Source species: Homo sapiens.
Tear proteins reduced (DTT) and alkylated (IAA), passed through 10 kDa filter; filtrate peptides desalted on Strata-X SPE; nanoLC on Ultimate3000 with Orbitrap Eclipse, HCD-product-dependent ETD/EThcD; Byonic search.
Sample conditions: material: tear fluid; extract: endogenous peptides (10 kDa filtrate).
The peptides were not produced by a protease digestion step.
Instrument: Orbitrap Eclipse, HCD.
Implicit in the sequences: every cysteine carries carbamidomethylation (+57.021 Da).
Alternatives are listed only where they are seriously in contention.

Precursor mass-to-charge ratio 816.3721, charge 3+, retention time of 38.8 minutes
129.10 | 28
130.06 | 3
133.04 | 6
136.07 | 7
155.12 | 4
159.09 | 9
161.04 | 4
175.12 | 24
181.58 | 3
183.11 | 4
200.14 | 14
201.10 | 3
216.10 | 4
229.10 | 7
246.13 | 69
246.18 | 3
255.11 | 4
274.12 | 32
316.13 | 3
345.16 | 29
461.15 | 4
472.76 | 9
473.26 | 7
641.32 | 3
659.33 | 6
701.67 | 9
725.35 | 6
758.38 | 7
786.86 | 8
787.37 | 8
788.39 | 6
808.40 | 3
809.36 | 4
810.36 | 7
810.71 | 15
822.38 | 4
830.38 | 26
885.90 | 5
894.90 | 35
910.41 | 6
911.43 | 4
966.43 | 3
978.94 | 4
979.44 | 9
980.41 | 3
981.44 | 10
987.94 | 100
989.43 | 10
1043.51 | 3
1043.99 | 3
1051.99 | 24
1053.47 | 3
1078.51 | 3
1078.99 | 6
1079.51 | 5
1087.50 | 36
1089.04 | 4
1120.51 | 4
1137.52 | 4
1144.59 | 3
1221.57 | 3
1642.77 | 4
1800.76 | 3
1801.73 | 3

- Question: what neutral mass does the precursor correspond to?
  2446.094 Da [(m/z − 1.00728) × 3].

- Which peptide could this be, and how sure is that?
  #1 CLAKWESGYNTRATNYNAGDR, high, 99%

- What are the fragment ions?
  175.12: y1, 809.36: y7, 910.41: y8, 981.44: y9, 1137.52: y10, 786.86: y14^2+, 830.38: y15^2+, 894.90: y16^2+, 987.94: y17^2+, 1051.99: y18^2+, 701.67: y18^3+, 1087.50: y19^2+, 274.12: b2, 345.16: b3, 473.26: b4, 659.33: b5, 788.39: b6, 1079.51: b19^2+, 1120.51: y10-17, 1221.57: y11-17, 885.90: y16-18^2+, 978.94: y17-18^2+, 979.44: y17-17^2+, 1078.51: y19-18^2+, 1078.99: y19-17^2+, 641.32: b5-18, 133.04: a1, 246.13: a2, 810.36: precursor-18^3+, 810.71: precursor-17^3+, 200.14: int. AK, 316.13: int. WE, 136.07: immonium Y, 159.09: immonium W, 787.37: y14^2+ M+1